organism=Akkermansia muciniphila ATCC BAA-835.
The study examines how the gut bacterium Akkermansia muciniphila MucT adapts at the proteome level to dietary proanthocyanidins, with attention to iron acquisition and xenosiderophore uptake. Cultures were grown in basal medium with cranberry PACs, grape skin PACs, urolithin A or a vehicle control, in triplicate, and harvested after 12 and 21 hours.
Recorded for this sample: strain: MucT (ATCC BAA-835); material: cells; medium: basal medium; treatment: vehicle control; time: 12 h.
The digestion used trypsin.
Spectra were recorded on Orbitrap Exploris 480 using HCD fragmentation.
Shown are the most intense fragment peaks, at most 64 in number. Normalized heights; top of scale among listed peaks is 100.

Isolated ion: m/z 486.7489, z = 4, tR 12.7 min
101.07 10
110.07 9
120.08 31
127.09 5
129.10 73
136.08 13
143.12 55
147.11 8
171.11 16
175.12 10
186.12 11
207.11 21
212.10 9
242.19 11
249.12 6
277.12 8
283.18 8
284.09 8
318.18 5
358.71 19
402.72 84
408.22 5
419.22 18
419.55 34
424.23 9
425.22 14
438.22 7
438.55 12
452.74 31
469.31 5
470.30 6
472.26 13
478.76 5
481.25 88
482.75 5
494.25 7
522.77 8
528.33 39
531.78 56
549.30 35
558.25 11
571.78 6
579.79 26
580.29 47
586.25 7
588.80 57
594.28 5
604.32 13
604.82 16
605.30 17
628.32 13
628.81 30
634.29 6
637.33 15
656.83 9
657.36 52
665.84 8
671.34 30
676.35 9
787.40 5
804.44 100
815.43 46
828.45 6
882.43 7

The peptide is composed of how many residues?
Peptide length = 20 residues.

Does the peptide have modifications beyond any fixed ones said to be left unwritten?
None.

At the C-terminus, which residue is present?
Arginine, i.e. R.

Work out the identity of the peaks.
175.12: y1 +R, 358.71: y7²⁺, 424.23: y8²⁺ +M, 452.74: y9²⁺ +G, 481.25: y10²⁺ +G, 531.78: y11²⁺ +T, 588.80: y12²⁺ +N, 637.33: y13²⁺ +P, 425.22: y13³⁺, 665.84: y14²⁺ +G, 242.19: b2 +LK, 671.34: b7, 882.43: b9 +PN, 472.26: y4-NH3, 522.77: y11-H2O²⁺, 579.79: y12-H2O²⁺, 580.29: y12-NH3²⁺, 628.32: y13-H2O²⁺, 628.81: y13-NH3²⁺, 656.83: y14-H2O²⁺, 634.29: b14-H2O²⁺

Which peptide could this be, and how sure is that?
LKEGDAGPNTGGMGAVASRR, confident, 99%

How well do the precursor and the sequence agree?
Taking 486.7484 as the calculated m/z, the error equals +1.1 ppm.

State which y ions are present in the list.
y1, y7, y8, y9, y10, y11, y12, y13 and y14.

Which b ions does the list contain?
b2, b7 and b9.